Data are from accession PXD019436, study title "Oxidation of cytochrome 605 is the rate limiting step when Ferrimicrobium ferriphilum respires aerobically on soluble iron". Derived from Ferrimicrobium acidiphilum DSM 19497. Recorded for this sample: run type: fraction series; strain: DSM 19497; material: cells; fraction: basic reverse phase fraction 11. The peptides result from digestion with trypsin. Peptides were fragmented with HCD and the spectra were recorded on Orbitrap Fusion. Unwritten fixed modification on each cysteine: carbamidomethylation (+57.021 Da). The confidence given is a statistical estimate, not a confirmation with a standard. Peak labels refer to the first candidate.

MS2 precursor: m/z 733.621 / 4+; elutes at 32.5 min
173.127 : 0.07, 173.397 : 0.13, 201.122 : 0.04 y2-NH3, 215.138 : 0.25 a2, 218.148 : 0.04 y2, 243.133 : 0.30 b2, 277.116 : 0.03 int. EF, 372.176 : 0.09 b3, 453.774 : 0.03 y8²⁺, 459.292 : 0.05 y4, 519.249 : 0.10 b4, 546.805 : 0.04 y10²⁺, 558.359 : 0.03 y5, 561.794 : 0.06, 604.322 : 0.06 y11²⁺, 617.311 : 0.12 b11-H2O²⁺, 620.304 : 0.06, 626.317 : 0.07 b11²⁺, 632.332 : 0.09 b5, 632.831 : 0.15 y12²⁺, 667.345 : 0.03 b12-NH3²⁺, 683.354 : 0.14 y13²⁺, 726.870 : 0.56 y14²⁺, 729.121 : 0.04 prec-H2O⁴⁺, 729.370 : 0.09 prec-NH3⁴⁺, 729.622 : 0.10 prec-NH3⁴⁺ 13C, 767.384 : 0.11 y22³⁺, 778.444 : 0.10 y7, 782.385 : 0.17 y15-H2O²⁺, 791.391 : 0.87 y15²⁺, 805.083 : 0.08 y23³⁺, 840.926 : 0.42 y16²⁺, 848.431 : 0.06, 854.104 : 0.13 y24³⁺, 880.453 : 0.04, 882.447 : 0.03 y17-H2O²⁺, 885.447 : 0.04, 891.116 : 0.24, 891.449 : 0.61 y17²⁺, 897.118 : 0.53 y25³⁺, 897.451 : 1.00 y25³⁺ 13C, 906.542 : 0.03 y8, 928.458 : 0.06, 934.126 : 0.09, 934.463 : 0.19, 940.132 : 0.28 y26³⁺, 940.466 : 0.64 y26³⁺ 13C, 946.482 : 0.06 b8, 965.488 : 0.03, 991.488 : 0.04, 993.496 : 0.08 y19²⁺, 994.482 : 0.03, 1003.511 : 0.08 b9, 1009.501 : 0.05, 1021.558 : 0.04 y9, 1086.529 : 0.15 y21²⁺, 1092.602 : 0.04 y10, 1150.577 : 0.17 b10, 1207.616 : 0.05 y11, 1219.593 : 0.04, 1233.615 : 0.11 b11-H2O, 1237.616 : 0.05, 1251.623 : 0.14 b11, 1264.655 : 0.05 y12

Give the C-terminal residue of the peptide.
Lysine, i.e. K.

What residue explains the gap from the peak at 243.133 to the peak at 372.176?
The two peaks differ by 129.043; this matches glutamate (E), residue mass 129.043.

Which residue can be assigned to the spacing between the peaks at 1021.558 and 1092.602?
The peaks are 71.044 apart, matching alanine (A) with residue mass 71.037.

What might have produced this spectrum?
IEEFLKGEGFTVESTGDADKGYVLQAK
Assignment confidence: firm

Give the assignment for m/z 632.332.
m/z: 632.332 | Ion: b5 | Description: the first 5 residues (IEEFL), charge 1+

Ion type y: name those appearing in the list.
y2, y4, y5, y7, y8, y9, y10, y11, y12, y13, y14, y15, y16, y17, y19, y21, y22, y23, y24, y25 and y26.